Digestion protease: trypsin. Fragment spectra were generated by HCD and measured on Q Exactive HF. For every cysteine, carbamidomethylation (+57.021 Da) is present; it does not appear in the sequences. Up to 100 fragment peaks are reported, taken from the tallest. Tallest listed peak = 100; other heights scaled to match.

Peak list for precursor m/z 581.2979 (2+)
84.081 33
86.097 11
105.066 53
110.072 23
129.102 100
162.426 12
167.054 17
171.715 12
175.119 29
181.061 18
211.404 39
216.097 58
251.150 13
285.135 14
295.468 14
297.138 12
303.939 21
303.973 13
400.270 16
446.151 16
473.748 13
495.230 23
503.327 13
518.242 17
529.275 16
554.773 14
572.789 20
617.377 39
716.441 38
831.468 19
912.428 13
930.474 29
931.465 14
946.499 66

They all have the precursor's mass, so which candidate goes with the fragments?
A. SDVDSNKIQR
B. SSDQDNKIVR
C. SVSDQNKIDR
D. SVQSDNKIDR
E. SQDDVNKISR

E

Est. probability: 99%
Annotated peaks:
imm K-NH3 84.081
imm L/I 86.097
y1 175.119
b2 216.097
b4 446.151
y8++ 473.748
y4 503.327
y9-NH3++ 529.275
prec-NH3++ 572.789
y5 617.377
y6 716.441
y7 831.468
y8 946.499